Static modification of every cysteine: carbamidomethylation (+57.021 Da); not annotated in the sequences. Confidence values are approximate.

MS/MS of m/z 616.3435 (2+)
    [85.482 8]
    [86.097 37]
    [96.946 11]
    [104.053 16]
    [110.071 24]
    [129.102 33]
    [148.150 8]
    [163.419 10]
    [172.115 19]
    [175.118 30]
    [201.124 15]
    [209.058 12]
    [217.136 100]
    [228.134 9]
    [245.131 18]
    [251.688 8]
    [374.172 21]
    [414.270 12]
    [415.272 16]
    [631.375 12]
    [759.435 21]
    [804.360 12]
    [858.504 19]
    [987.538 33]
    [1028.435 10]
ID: MIEVQNITKR
Probability correct: 90%
Close rivals: n/a
Modified residues: none | Mass error: -2.4 ppm | Share of listed intensity explained: 61% | Bonds covered: 5 of 9 | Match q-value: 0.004 | Protein match: ABC-type transport system, ATPase component (NITMOv2_1175, A0A0K2G9F7) | Species: Nitrospira moscoviensis
Labelled peaks: 86.097 = L/I immonium; 104.053 = M immonium; 175.118 = y1; 217.136 = a2; 228.134 = int VQ; 245.131 = b2; 374.172 = b3; 631.375 = y5; 759.435 = y6; 858.504 = y7; 987.538 = y8

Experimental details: In terms of species, the sample is from Nitrospira moscoviensis. Peptides were produced with trypsin as the protease. Acquisition instrument: Q Exactive.